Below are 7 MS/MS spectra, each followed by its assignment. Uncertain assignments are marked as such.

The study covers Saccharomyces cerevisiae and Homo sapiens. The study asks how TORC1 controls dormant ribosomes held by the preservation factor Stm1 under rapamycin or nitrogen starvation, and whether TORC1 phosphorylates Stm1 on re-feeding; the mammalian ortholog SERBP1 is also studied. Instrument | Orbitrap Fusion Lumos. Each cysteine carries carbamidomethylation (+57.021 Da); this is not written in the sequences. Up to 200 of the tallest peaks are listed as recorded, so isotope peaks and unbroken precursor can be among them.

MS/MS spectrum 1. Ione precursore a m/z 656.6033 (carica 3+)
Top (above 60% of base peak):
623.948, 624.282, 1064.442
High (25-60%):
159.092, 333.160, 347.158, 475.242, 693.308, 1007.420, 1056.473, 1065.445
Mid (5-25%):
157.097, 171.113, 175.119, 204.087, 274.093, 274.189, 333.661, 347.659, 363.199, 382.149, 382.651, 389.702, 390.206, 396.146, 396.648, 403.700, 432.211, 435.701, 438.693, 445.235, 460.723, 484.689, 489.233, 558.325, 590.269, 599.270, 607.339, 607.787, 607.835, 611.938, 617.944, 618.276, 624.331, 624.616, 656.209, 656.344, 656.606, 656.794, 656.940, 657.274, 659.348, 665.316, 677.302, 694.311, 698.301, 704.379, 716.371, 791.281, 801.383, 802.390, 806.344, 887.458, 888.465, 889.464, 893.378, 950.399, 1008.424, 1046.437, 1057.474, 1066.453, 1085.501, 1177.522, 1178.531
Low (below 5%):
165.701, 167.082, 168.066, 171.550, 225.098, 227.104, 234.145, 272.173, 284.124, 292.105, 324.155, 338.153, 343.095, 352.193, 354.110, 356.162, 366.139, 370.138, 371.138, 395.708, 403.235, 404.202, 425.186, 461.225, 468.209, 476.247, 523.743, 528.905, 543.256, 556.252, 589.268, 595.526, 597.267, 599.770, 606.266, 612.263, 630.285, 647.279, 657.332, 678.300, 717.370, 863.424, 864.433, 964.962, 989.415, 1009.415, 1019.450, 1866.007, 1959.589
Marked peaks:
159.092: immonium W
171.113: internal LG
175.119: y(1)
347.158: b(6)-H3PO4++
347.659: b(6)-H3PO4++ isotope
396.146: b(6)++
396.648: b(6)++ isotope
403.700: b(7)-H3PO4++
404.202: b(7)-H3PO4++ isotope
432.211: b(8)-H3PO4++
460.723: b(9)-H3PO4++
461.225: b(9)-H3PO4++ isotope
475.242: y(3)
476.247: y(3) isotope
489.233: b(10)-H3PO4++
556.252: b(5)-H3PO4
589.268: y(11)++
590.269: y(4)
597.267: b(12)-H3PO4++
623.948: prec-H3PO4+++
624.282: prec-H3PO4+++ isotope
624.616: prec-H3PO4+++ 2nd isotope
656.606: prec+++
656.940: prec+++ isotope
657.274: prec+++ 2nd isotope
677.302: y(5)
678.300: y(5) isotope
693.308: b(6)-H3PO4
694.311: b(6)-H3PO4 isotope
698.301: b(14)-H3PO4++
791.281: b(6)
806.344: y(6)
893.378: y(7)
950.399: y(8)
989.415: y(9)-H2O
1007.420: y(9)
1008.424: y(9) isotope
1009.415: y(9) 2nd isotope
1046.437: y(10)-H2O
1064.442: y(10)
1065.445: y(10) isotope
1066.453: y(10) 2nd isotope
1177.522: y(11)
1178.531: y(11) isotope
Peptide: S(ph)NSREHLGGGSESDNWR (confidence 0.75) / SNS(ph)REHLGGGSESDNWR (confidence 0.25)
Observed mass: 1966.788 Da

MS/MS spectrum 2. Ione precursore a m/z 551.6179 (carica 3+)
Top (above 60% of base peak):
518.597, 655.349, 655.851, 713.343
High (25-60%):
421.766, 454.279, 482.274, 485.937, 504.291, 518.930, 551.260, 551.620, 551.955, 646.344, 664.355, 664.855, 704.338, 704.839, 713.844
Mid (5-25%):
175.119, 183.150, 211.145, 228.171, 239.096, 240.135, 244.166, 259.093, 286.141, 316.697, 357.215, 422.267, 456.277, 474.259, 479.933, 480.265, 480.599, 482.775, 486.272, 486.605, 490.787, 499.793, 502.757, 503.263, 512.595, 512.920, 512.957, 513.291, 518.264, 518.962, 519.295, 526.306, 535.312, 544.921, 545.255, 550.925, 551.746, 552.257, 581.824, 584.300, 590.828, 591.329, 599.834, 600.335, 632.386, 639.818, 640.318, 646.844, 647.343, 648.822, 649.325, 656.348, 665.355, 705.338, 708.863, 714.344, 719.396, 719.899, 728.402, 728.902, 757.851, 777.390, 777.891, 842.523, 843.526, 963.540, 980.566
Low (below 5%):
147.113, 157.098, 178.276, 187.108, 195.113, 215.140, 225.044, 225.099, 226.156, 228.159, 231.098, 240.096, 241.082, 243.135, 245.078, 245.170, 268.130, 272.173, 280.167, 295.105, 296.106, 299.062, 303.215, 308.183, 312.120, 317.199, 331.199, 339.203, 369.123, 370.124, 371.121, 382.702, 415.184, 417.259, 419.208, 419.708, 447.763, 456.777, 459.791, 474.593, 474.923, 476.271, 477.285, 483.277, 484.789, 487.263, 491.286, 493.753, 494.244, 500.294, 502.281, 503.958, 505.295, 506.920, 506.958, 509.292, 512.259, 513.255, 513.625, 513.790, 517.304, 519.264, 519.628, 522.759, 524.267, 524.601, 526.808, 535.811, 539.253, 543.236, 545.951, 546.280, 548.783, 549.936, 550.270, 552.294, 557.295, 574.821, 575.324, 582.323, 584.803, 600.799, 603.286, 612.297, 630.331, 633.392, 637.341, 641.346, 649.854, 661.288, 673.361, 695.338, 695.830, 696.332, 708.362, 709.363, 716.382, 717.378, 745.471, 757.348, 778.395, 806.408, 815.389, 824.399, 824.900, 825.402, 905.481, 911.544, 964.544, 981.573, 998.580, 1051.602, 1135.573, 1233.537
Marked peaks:
175.119: y(1)
211.145: b(2)-NH3
228.171: b(2)
303.215: y(2)
308.183: y(5)-NH3++
316.697: y(5)++
317.199: y(5)++ isotope
339.203: b(3)-H2O
357.215: b(3)
417.259: y(3)
421.766: y(7)++
422.267: y(7)++ isotope
456.277: y(8)-H3PO4++
456.777: y(8)-H3PO4++ isotope
487.263: y(4)-NH3
499.793: y(9)-H3PO4++
500.294: y(9)-H3PO4++ isotope
504.291: y(4)
505.295: y(4) isotope
518.597: y(13)+++
518.930: y(13)+++ isotope
518.962: prec-H3PO4+++
519.264: y(13)+++ 2nd isotope
519.295: prec-H3PO4+++ isotope
519.628: prec-H3PO4+++ 2nd isotope
535.312: y(10)-H3PO4++
535.811: y(10)-H3PO4++ isotope
548.783: y(9)++
551.620: prec+++
551.955: prec+++ isotope
552.294: prec+++ 2nd isotope
557.295: b(5)
584.300: y(10)++
584.803: y(10)++ isotope
599.834: y(11)-H3PO4++
600.335: y(11)-H3PO4++ isotope
632.386: y(5)
633.392: y(5) isotope
639.818: y(11)-H2O++
640.318: y(11)-H2O++ isotope
648.822: y(11)++
649.325: y(11)++ isotope
664.355: y(12)-H3PO4++
664.855: y(12)-H3PO4++ isotope
665.355: y(12)-H3PO4++ 2nd isotope
704.338: y(12)-H2O++
704.839: y(12)-H2O++ isotope
705.338: y(12)-H2O++ 2nd isotope
713.343: y(12)++
713.844: y(12)++ isotope
714.344: y(12)++ 2nd isotope
728.402: y(13)-H3PO4++
728.902: y(13)-H3PO4++ isotope
745.471: y(6)
777.390: y(13)++
777.891: y(13)++ isotope
778.395: y(13)++ 2nd isotope
842.523: y(7)
843.526: y(7) isotope
911.544: y(8)-H3PO4
998.580: y(9)-H3PO4
Peptide: VKEEASS(ph)PLKSNKR (confidence 0.98)
Mods: phosphorylation on S7
Formula: C66H118N21O26P
Calculated monoisotopic mass: 1651.8295 Da
Cleavages seen: 12 of 13
Observed mass: 1651.832 Da

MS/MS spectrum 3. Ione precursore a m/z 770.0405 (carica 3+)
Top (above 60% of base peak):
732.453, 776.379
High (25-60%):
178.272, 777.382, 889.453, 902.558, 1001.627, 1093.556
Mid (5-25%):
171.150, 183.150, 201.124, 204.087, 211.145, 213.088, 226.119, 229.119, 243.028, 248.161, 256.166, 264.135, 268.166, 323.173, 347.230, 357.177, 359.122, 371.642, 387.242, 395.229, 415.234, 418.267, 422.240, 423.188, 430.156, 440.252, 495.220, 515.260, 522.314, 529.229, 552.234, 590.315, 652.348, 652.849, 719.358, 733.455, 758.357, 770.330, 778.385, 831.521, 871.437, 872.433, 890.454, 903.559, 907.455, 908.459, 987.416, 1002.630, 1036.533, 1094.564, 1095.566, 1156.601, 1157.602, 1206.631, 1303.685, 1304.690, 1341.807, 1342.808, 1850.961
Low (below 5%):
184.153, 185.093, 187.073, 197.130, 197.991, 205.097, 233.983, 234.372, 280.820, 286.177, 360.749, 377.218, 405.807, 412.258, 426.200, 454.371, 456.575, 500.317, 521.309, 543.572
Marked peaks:
183.150: internal LP-CO
184.153: internal LP-CO isotope
185.093: internal PS
187.073: internal GE
201.124: a(2)
205.097: internal GF
211.145: internal LP
229.119: b(2)
248.161: y(2)
268.166: internal PLG
347.230: y(3)
357.177: b(3)
359.122: internal GEGD
395.229: internal PPSL
415.234: internal PLGF
418.267: y(4)
426.200: b(4)-H2O
590.315: y(6)
652.348: y(13)++
652.849: y(13)++ isotope
719.358: y(7)
776.379: y(8)
777.382: y(8) isotope
778.385: y(8) 2nd isotope
907.455: b(9)-H3PO4
908.459: b(9)-H3PO4 isotope
987.416: b(9)-H2O
1036.533: y(10)
1093.556: y(11)
1094.564: y(11) isotope
1095.566: y(11) 2nd isotope
1206.631: y(12)
1303.685: y(13)
1304.690: y(13) isotope
Peptide: DLQSS(ph)PPSLPLGFLGEGDAVTK (confidence 0.65) / DLQS(ph)SPPSLPLGFLGEGDAVTK (confidence 0.25) / DLQSSPPS(ph)LPLGFLGEGDAVTK (confidence 0.10)
Observed mass: 2307.100 Da

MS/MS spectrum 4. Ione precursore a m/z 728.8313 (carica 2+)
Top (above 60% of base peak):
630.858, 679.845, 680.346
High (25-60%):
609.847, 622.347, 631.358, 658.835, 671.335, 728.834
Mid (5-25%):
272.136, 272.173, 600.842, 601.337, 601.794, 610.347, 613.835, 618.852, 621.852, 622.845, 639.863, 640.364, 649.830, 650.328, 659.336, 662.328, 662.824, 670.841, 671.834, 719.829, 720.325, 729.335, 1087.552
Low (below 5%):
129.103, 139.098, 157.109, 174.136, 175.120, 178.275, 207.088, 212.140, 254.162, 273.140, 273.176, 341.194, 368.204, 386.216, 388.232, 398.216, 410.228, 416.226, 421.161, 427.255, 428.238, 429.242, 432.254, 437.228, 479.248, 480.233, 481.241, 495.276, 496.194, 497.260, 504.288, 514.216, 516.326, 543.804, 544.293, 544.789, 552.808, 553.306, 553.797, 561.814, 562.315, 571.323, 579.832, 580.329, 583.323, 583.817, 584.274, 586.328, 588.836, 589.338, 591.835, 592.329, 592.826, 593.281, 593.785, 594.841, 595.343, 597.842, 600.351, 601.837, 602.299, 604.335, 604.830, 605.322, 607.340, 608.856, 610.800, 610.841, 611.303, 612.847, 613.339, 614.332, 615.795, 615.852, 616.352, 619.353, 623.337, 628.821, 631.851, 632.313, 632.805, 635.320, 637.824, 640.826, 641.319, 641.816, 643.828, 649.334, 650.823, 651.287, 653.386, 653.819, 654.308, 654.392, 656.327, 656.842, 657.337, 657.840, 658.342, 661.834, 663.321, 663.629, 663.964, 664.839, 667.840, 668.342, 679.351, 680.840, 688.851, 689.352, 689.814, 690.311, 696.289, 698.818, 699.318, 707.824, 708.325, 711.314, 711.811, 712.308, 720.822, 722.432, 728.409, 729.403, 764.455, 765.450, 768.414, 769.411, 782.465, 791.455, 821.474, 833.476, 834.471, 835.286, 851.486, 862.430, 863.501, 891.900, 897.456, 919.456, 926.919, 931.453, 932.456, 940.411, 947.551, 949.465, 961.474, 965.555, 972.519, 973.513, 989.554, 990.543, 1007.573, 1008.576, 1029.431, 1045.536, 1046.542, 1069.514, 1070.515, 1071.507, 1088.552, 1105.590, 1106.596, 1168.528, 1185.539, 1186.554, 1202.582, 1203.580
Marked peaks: nothing assigned
Peptide: no confident match
Observed mass: 1455.648 Da

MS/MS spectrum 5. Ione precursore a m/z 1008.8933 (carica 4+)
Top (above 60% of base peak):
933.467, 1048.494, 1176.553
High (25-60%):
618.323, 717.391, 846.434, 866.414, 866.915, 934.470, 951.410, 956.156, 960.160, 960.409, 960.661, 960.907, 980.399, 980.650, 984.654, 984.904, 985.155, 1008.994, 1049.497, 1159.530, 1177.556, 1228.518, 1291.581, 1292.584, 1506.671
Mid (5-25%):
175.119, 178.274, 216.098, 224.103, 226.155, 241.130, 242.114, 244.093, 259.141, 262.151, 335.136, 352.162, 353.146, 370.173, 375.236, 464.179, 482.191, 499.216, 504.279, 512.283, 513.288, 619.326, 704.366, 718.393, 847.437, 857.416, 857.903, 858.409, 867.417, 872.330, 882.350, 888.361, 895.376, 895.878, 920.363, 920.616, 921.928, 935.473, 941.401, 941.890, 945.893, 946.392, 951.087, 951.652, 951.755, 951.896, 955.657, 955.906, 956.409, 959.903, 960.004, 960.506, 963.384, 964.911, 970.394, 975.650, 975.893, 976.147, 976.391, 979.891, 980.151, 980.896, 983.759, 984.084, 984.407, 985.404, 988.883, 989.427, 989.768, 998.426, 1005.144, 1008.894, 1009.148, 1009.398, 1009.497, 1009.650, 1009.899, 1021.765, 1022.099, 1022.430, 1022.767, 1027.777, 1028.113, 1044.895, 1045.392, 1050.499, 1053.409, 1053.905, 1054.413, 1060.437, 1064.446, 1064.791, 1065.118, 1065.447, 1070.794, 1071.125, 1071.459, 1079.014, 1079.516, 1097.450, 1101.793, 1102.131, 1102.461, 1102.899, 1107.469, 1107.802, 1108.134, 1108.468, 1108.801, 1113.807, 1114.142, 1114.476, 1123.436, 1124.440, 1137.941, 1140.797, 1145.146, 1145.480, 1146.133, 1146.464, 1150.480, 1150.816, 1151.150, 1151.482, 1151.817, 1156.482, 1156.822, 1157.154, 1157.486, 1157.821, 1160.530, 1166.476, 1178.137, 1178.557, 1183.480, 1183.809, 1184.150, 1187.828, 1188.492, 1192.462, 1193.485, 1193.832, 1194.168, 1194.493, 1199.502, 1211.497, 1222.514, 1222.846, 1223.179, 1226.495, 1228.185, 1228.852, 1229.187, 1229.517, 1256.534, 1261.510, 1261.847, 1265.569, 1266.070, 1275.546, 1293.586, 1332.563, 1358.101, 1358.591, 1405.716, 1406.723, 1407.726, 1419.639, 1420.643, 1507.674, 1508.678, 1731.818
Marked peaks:
175.119: y(1)
216.098: internal SQ
224.103: b(3)-H2O
226.155: internal PK
242.114: b(3)
244.093: internal QD
262.151: y(2)
352.162: b(4)-H2O
353.146: b(4)-NH3
370.173: b(4)
375.236: y(3)
482.191: b(5)-NH3
499.216: b(5)
504.279: y(4)
618.323: y(5)
619.326: y(5) isotope
717.391: y(6)
718.393: y(6) isotope
846.434: y(7)
847.437: y(7) isotope
857.416: y(15)-H2O++
857.903: y(15)-NH3++
858.409: y(15)-NH3++ isotope
866.414: y(15)++
866.915: y(15)++ isotope
867.417: y(15)++ 2nd isotope
872.330: b(8)
921.928: y(16)-H2O++
933.467: y(8)
934.470: y(8) isotope
935.473: y(8) 2nd isotope
984.407: prec-H3PO4++++
984.654: prec-H3PO4++++ isotope
984.904: prec-H3PO4++++ 2nd isotope
985.155: prec-H3PO4++++ 3rd isotope
1008.894: prec++++
1009.148: prec++++ isotope
1009.398: prec++++ 2nd isotope
1009.650: prec++++ 3rd isotope
1048.494: y(9)
1049.497: y(9) isotope
1050.499: y(9) 2nd isotope
1079.014: y(19)-H3PO4++
1079.516: y(19)-H3PO4++ isotope
1123.436: b(10)
1124.440: b(10) isotope
1159.530: y(10)-NH3
1160.530: y(10)-NH3 isotope
1176.553: y(10)
1177.556: y(10) isotope
1178.557: y(10) 2nd isotope
1192.462: b(11)-H3PO4
1193.485: b(11)-H3PO4 isotope
1194.493: b(11)-H3PO4 2nd isotope
1265.569: y(22)-H3PO4++
1266.070: y(22)-H3PO4++ isotope
1291.581: y(11)
1292.584: y(11) isotope
1293.586: y(11) 2nd isotope
1419.639: y(12)
1420.643: y(12) isotope
1506.671: y(13)
1507.674: y(13) isotope
1508.678: y(13) 2nd isotope
1731.818: y(15)
Peptide: GPSQEEEDNHS(ph)DEEDRAS(ph)EPKSQDQDSEVNELSR (confidence 0.90)
Mods: phosphorylation on S11 and phosphorylation on S18
Formula: C151H236N48O78P2
Calculated monoisotopic mass: 4031.5451 Da
Cleavages seen: 19 of 33
Observed mass: 4031.544 Da

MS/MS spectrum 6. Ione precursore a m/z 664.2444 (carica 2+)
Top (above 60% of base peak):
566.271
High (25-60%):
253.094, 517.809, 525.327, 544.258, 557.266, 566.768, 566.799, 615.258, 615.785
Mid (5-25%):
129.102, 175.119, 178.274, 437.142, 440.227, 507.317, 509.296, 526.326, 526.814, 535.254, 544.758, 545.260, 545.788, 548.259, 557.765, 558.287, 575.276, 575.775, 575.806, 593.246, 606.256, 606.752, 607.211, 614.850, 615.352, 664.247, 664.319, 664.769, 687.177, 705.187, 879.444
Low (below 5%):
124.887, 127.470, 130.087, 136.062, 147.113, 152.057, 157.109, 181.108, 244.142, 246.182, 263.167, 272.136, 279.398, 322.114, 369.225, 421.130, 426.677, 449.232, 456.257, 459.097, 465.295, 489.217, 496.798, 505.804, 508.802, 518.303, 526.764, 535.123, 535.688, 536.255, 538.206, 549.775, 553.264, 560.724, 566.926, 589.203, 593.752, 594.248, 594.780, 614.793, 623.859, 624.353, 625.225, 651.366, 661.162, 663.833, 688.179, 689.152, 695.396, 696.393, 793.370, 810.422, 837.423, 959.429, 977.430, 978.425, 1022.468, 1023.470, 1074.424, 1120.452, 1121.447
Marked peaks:
157.109: y(1)-H2O
175.119: y(1)
253.094: b(2)
322.114: b(3)-H3PO4
437.142: b(4)-H3PO4
489.217: y(8)-H3PO4++
507.317: y(4)-H2O
525.327: y(4)
526.326: y(4) isotope
535.123: b(4)
538.206: y(8)++
615.258: prec-H3PO4++
664.247: prec++
695.396: y(6)-H3PO4
696.393: y(6)-H3PO4 isotope
705.187: b(6)-H3PO4
793.370: y(6)
810.422: y(7)-H3PO4
977.430: y(8)-H3PO4
978.425: y(8)-H3PO4 isotope
Peptide: HDS(ph)DTS(ph)PPRR (confidence 0.90) / HDS(ph)DT(ph)SPPRR (confidence 0.10)
Mods: phosphorylation on S3 and phosphorylation on S6
Formula: C46H76N18O24P2
Calculated monoisotopic mass: 1326.4755 Da
Cleavages seen: 4 of 9
Observed mass: 1326.474 Da

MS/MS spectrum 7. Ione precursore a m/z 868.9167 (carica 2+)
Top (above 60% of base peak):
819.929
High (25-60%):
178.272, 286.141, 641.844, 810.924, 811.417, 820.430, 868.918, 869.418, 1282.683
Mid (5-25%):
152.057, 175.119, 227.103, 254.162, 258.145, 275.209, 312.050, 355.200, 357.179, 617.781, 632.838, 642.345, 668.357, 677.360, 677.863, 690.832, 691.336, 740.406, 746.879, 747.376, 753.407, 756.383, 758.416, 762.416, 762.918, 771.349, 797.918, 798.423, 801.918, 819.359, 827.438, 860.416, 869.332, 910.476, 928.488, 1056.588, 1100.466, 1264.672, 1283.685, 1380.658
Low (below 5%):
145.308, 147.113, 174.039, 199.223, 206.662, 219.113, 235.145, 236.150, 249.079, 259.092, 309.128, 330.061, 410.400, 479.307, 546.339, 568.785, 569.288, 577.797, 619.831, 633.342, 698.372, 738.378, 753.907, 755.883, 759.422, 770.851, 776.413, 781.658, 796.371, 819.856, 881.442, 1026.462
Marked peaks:
147.113: y(1)
227.103: internal PE
258.145: a(3)
275.209: y(2)
286.141: b(3)
355.200: internal PEK
357.179: b(4)
546.339: y(4)
568.785: y(9)-H2O++
569.288: y(9)-H2O++ isotope
641.844: y(11)-H3PO4++
642.345: y(11)-H3PO4++ isotope
677.360: y(12)-H3PO4++
677.863: y(12)-H3PO4++ isotope
690.832: y(11)++
691.336: y(11)++ isotope
740.406: y(6)-H2O
746.879: b(14)-H3PO4++
747.376: b(14)-H3PO4++ isotope
758.416: y(6)
759.422: y(6) isotope
762.416: y(14)-H3PO4++
762.918: y(14)-H3PO4++ isotope
819.929: prec-H3PO4++
820.430: prec-H3PO4++ isotope
827.438: y(7)-H3PO4
868.918: prec++
869.418: prec++ isotope
881.442: b(9)-H3PO4
928.488: y(8)-H3PO4
1026.462: y(8)
1056.588: y(9)-H3PO4
1282.683: y(11)-H3PO4
1283.685: y(11)-H3PO4 isotope
1380.658: y(11)
Peptide: DGLAPEKTS(ph)PDRDKK (confidence 0.98)
Mods: phosphorylation on S9
Formula: C69H118N21O29P
Calculated monoisotopic mass: 1735.8142 Da
Cleavages seen: 7 of 14
Observed mass: 1735.819 Da